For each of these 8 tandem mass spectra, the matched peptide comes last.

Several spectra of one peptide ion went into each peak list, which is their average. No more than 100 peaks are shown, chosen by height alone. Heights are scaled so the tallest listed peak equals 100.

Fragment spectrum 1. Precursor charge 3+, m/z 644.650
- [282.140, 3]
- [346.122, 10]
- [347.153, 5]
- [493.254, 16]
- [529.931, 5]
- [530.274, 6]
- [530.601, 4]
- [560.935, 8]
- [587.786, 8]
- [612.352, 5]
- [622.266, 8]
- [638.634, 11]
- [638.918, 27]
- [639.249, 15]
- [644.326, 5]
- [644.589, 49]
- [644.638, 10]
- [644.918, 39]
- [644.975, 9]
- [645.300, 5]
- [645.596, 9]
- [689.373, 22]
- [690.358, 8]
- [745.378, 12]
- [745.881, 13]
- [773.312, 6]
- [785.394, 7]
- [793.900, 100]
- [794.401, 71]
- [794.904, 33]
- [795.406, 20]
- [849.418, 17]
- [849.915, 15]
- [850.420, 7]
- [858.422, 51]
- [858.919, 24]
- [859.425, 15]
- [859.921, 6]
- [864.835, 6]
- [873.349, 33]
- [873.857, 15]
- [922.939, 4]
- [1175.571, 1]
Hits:
1. SEEPTTLHSFNPVTGSTK 90%
Formula: C83H130N22O31; Calculated mass: 1930.9272 Da; Explained intensity: 67%; Bonds covered: 7 of 17
Explained peaks: 346.122 is b3, 347.153 is int(TGST), 493.254 is y5, 587.786 is y11^2+, 622.266 is b11^2+, 638.634 is prec-H2O^3+, 644.638 is prec^3+, 644.975 is prec^3+ iso1, 645.300 is prec^3+ iso2, 689.373 is y7, 745.378 is y14^2+, 745.881 is y14^2+ iso1, 785.394 is y8-H2O, 793.900 is y15^2+, 794.401 is y15^2+ iso1, 794.904 is y15^2+ iso2, 795.406 is y15^2+ iso3, 849.418 is y16-H2O^2+, 849.915 is y16-H2O^2+ iso1, 850.420 is y16-H2O^2+ iso2, 858.422 is y16^2+, 858.919 is y16^2+ iso1, 859.425 is y16^2+ iso2, 859.921 is y16^2+ iso3, 922.939 is y17^2+

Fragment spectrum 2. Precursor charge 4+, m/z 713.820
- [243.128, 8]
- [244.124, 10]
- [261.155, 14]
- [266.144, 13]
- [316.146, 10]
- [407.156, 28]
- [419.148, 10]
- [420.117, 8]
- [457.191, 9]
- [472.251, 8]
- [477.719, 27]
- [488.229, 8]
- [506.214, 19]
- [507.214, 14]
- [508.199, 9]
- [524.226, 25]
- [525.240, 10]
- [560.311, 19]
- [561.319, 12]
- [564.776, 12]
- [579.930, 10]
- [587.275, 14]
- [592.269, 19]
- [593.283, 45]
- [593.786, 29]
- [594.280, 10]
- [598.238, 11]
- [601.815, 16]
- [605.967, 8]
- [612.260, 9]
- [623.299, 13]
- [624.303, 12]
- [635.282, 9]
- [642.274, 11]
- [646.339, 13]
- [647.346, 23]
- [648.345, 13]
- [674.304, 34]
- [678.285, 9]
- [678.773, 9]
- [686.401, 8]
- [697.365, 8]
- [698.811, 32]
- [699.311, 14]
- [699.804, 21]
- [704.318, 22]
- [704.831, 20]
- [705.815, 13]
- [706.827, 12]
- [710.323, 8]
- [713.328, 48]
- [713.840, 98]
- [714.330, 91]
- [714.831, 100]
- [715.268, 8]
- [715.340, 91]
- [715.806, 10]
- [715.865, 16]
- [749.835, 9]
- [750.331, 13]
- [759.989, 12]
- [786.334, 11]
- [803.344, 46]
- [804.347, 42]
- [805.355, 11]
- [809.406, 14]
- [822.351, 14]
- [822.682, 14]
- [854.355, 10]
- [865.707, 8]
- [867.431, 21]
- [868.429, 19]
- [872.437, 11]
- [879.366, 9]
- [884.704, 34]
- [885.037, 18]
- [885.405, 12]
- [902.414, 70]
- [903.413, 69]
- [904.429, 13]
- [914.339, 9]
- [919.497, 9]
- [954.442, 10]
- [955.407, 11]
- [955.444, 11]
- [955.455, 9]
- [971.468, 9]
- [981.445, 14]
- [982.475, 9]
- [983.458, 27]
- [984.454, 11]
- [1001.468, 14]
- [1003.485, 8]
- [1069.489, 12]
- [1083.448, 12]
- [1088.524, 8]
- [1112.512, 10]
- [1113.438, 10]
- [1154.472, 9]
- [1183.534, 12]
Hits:
1. SLGMADNHSEAIETPTEDPC(cam)HATVGGR 90%
Formula: C115H182N36O45S2; Calculated mass: 2851.2501 Da; Explained intensity: 16%; Bonds covered: 12 of 26
Explained peaks: 457.191 is b9^2+, 472.251 is y5-NH3, 477.719 is y9^2+, 560.311 is y6, 561.319 is y6 iso1, 678.285 is b13^2+, 697.365 is y7, 698.811 is y13^2+, 699.311 is y13^2+ iso1, 699.804 is y13^2+ iso2, 759.989 is y21^3+, 822.351 is b23^3+, 822.682 is b23^3+ iso1, 865.707 is y24^3+, 884.704 is y25^3+, 885.037 is y25^3+ iso1, 954.442 is y9, 955.444 is y9 iso1, 955.455 is y9 iso1, 1069.489 is y10, 1113.438 is b11

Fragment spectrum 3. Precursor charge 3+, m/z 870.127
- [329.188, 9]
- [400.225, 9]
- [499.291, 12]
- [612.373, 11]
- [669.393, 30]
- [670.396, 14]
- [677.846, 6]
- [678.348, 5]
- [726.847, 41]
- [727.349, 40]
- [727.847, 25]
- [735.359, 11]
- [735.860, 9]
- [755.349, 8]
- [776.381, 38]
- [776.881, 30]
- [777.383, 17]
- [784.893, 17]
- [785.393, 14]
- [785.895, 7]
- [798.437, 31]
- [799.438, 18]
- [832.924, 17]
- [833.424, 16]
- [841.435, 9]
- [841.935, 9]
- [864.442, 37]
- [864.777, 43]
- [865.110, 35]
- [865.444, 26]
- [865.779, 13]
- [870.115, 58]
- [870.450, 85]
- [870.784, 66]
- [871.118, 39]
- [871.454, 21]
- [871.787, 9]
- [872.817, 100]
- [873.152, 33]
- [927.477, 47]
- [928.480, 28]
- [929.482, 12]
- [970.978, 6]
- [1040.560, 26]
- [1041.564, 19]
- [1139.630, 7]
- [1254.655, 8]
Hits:
1. QAANLHHPLVC(cam)IDVIEEGIVAGPR 90%
Formula: C114H186N34O34S; Calculated mass: 2607.3591 Da; Explained intensity: 84%; Bonds covered: 10 of 23
Explained peaks: 329.188 is y3, 400.225 is y4, 499.291 is y5, 612.373 is y6, 669.393 is y7, 670.396 is y7 iso1, 677.846 is b12^2+, 678.348 is b12^2+ iso1, 726.847 is b13-NH3^2+, 727.349 is b13-NH3^2+ iso1, 727.847 is b13-NH3^2+ iso2, 735.359 is b13^2+, 735.860 is b13^2+ iso1, 755.349 is b7-NH3, 776.381 is b14-NH3^2+, 776.881 is b14-NH3^2+ iso1, 777.383 is b14-NH3^2+ iso2, 784.893 is b14^2+, 785.393 is b14^2+ iso1, 785.895 is b14^2+ iso2, 798.437 is y8, 799.438 is y8 iso1, 832.924 is b15-NH3^2+, 833.424 is b15-NH3^2+ iso1, 841.435 is b15^2+, 841.935 is b15^2+ iso1, 864.442 is prec-NH3^3+, 864.777 is prec-NH3^3+ iso1, 865.110 is prec-NH3^3+ iso2, 865.444 is prec-NH3^3+ iso3, 870.115 is prec^3+, 870.450 is prec^3+ iso1, 870.784 is prec^3+ iso2, 871.118 is prec^3+ iso3, 927.477 is y9, 928.480 is y9 iso1, 929.482 is y9 iso2, 1040.560 is y10, 1041.564 is y10 iso1, 1139.630 is y11, 1254.655 is y12

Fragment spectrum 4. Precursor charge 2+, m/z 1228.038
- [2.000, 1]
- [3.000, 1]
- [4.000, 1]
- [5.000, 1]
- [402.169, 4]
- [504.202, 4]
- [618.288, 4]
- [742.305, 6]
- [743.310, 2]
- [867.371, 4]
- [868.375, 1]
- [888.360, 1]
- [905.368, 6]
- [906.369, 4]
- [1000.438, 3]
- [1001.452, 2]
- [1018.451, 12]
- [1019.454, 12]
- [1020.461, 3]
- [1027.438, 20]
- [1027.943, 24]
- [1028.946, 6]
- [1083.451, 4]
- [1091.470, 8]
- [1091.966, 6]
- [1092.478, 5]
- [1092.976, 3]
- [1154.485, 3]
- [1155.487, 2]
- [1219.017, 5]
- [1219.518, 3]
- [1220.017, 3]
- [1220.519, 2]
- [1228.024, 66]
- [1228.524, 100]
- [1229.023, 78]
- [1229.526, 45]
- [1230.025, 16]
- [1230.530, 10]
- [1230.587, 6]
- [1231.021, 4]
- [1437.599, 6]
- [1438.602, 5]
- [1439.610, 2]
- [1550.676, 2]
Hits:
1. SWQPQDYLPDAASESFDDEVR 90%
Formula: C107H151N27O40; Calculated mass: 2454.0612 Da; Explained intensity: 91%; Bonds covered: 8 of 20
Explained peaks: 402.169 is b3, 504.202 is int(PQDY), 742.305 is b6, 743.310 is b6 iso1, 867.371 is y7, 868.375 is y7 iso1, 905.368 is b7, 906.369 is b7 iso1, 1000.438 is b8-H2O, 1001.452 is b8-H2O iso1, 1018.451 is b8, 1019.454 is b8 iso1, 1020.461 is b8 iso2, 1027.438 is y18^2+, 1027.943 is y18^2+ iso1, 1083.451 is y9, 1091.470 is y19^2+, 1091.966 is y19^2+ iso1, 1092.478 is y19^2+ iso2, 1092.976 is y19^2+ iso3, 1154.485 is y10, 1155.487 is y10 iso1, 1219.017 is prec-H2O^2+, 1219.518 is prec-H2O^2+ iso1, 1220.017 is prec-H2O^2+ iso2, 1220.519 is prec-H2O^2+ iso3, 1228.024 is prec^2+, 1228.524 is prec^2+ iso1, 1229.023 is prec^2+ iso2, 1229.526 is prec^2+ iso3, 1437.599 is y13, 1438.602 is y13 iso1, 1439.610 is y13 iso2, 1550.676 is y14

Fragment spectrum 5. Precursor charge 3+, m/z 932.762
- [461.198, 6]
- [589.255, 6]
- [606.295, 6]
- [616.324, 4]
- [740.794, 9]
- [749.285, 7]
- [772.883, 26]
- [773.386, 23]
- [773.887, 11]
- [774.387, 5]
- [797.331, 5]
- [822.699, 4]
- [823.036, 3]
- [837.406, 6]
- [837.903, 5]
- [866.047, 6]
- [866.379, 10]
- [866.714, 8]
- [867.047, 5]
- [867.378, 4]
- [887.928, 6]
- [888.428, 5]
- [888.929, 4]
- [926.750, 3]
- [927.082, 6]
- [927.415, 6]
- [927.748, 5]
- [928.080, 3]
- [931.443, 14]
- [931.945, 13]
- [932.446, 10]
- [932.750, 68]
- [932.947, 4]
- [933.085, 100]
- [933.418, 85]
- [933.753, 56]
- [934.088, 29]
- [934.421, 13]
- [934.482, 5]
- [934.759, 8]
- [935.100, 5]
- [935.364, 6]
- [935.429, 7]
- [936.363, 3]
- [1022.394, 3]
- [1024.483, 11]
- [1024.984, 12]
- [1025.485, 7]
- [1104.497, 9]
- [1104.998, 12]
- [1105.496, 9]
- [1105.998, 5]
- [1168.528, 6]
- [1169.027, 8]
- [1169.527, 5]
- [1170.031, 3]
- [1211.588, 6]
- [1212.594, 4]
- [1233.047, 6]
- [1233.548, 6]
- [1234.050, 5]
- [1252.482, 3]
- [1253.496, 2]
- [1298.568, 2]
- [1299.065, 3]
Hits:
1. SLMEQC(cam)WSTEPSERPNFTEVVNR 90%
Formula: C118H182N34O41S2; Calculated mass: 2795.2643 Da; Explained intensity: 79%; Bonds covered: 9 of 22
Explained peaks: 461.198 is b4, 589.255 is b5, 749.285 is b6, 772.883 is y13^2+, 773.386 is y13^2+ iso1, 773.887 is y13^2+ iso2, 774.387 is y13^2+ iso3, 837.406 is y14^2+, 837.903 is y14^2+ iso1, 866.047 is y21^3+, 866.379 is y21^3+ iso1, 866.714 is y21^3+ iso2, 867.047 is y21^3+ iso3, 887.928 is y15^2+, 888.428 is y15^2+ iso1, 888.929 is y15^2+ iso2, 926.750 is prec-H2O^3+, 927.082 is prec-H2O^3+ iso1, 927.415 is prec-H2O^3+ iso2, 927.748 is prec-H2O^3+ iso3, 932.750 is prec^3+, 933.085 is prec^3+ iso1, 933.418 is prec^3+ iso2, 933.753 is prec^3+ iso3, 935.364 is b7, 936.363 is b7 iso1, 1022.394 is b8, 1024.483 is y17^2+, 1024.984 is y17^2+ iso1, 1025.485 is y17^2+ iso2, 1104.497 is y18^2+, 1104.998 is y18^2+ iso1, 1105.496 is y18^2+ iso2, 1105.998 is y18^2+ iso3, 1168.528 is y19^2+, 1169.027 is y19^2+ iso1, 1169.527 is y19^2+ iso2, 1170.031 is y19^2+ iso3, 1233.047 is y20^2+, 1233.548 is y20^2+ iso1, 1234.050 is y20^2+ iso2, 1252.482 is b10, 1253.496 is b10 iso1, 1298.568 is y21^2+, 1299.065 is y21^2+ iso1

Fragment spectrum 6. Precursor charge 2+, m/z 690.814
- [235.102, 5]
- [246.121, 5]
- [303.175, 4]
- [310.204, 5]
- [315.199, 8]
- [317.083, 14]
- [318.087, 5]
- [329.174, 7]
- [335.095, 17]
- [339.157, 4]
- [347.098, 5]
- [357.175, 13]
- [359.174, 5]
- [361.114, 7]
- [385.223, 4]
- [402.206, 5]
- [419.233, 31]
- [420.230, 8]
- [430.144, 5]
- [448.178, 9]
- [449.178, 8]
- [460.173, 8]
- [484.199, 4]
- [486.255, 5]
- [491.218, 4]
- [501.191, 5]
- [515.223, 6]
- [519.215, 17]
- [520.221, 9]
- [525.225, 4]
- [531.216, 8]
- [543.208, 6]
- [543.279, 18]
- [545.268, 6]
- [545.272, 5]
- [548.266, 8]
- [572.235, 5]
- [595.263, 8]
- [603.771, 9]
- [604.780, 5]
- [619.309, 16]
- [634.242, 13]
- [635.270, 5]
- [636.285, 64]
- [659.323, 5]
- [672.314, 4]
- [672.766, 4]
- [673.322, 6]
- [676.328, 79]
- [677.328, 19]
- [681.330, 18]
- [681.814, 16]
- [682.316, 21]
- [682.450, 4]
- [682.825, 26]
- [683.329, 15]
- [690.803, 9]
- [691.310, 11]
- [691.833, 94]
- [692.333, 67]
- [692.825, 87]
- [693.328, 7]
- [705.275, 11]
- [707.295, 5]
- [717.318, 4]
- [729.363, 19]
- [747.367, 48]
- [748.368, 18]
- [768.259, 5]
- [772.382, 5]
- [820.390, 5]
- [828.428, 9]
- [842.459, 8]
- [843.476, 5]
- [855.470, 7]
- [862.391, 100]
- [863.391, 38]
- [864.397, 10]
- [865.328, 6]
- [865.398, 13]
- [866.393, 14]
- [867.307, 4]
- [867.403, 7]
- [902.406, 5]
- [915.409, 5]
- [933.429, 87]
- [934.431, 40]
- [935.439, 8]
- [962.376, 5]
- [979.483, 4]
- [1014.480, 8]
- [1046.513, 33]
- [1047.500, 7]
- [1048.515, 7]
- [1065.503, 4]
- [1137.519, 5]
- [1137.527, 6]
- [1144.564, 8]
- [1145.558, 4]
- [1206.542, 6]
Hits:
1. SSC(cam)LADAGAEPFR 99%
Formula: C57H89N17O21S; Calculated mass: 1379.6140 Da; Explained intensity: 50%; Bonds covered: 9 of 12
Explained peaks: 317.083 is b3-H2O, 318.087 is b3-H2O iso1, 335.095 is b3, 402.206 is y3-NH3, 419.233 is y3, 420.230 is y3 iso1, 448.178 is b4, 460.173 is int(C(cam)LAD), 491.218 is a5, 519.215 is b5, 520.221 is b5 iso1, 548.266 is y4, 595.263 is y11-NH3^2+, 603.771 is y11^2+, 619.309 is y5, 634.242 is b6, 676.328 is y6, 677.328 is y6 iso1, 690.803 is prec^2+, 691.310 is prec^2+ iso1, 705.275 is b7, 729.363 is y7-H2O, 747.367 is y7, 748.368 is y7 iso1, 862.391 is y8, 863.391 is y8 iso1, 864.397 is y8 iso2, 915.409 is y9-H2O, 933.429 is y9, 934.431 is y9 iso1, 935.439 is y9 iso2, 962.376 is b10, 1046.513 is y10, 1047.500 is y10 iso1, 1048.515 is y10 iso2, 1206.542 is y11

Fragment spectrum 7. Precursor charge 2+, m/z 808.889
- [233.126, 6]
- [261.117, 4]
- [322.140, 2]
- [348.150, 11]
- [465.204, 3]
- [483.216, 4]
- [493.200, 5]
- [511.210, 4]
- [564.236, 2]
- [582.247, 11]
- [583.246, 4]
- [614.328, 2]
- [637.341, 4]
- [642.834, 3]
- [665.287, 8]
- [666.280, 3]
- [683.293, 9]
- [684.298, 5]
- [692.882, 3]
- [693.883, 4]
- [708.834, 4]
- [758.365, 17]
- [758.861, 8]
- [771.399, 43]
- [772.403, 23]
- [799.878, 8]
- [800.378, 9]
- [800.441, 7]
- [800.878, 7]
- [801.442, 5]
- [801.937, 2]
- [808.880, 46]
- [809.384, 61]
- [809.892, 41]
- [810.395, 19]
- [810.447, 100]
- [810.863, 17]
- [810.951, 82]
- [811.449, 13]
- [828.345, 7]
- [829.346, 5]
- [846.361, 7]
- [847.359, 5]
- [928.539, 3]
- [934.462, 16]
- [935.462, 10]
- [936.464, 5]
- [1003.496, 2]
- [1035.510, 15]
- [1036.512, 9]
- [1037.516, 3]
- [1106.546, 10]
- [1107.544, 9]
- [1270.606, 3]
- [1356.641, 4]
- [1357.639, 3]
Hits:
1. PYSYATYPANQVSR 90%
Formula: C73H105N19O23; Calculated mass: 1615.7631 Da; Explained intensity: 61%; Bonds covered: 6 of 13
Explained peaks: 233.126 is a2, 261.117 is b2, 322.140 is int(SYA), 348.150 is b3, 483.216 is a4, 493.200 is b4-H2O, 511.210 is b4, 564.236 is b5-H2O, 582.247 is b5, 583.246 is b5 iso1, 665.287 is b6-H2O, 666.280 is b6-H2O iso1, 683.293 is b6, 684.298 is b6 iso1, 771.399 is y7, 772.403 is y7 iso1, 799.878 is prec-H2O^2+, 800.378 is prec-H2O^2+ iso1, 800.878 is prec-H2O^2+ iso2, 808.880 is prec^2+, 809.384 is prec^2+ iso1, 809.892 is prec^2+ iso2, 810.395 is prec^2+ iso3, 828.345 is b7-H2O, 829.346 is b7-H2O iso1, 846.361 is b7, 847.359 is b7 iso1, 934.462 is y8, 935.462 is y8 iso1, 936.464 is y8 iso2, 1035.510 is y9, 1036.512 is y9 iso1, 1037.516 is y9 iso2, 1106.546 is y10, 1107.544 is y10 iso1, 1356.641 is y12, 1357.639 is y12 iso1

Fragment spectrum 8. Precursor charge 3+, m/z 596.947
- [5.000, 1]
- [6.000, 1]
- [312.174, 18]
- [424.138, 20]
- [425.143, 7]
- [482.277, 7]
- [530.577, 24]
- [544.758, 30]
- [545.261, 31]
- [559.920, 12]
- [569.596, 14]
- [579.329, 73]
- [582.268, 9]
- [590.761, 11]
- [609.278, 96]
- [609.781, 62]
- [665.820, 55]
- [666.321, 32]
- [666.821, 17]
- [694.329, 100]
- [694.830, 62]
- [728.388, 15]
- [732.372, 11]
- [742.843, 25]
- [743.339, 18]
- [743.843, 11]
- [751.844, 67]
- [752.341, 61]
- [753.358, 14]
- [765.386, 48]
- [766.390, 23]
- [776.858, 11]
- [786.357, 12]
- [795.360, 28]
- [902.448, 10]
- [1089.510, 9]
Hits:
1. QASN(deam)GLEGEHGEPGIHR 99%
Formula: C73H113N25O28; Calculated mass: 1787.8187 Da; Explained intensity: 87%; Bonds covered: 11 of 16
Explained peaks: 312.174 is y2, 482.277 is y4, 530.577 is y15^3+, 544.758 is y10^2+, 545.261 is y10^2+ iso1, 579.329 is y5, 609.278 is y11^2+, 609.781 is y11^2+ iso1, 665.820 is y12^2+, 666.321 is y12^2+ iso1, 666.821 is y12^2+ iso2, 694.329 is y13^2+, 694.830 is y13^2+ iso1, 742.843 is y14-H2O^2+, 743.339 is y14-H2O^2+ iso1, 743.843 is y14-H2O^2+ iso2, 751.844 is y14^2+, 752.341 is y14^2+ iso1, 765.386 is y7, 766.390 is y7 iso1, 786.357 is y15-H2O^2+, 795.360 is y15^2+, 902.448 is y8

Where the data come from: Source species: Zea mays. Fragment ions were generated by CID.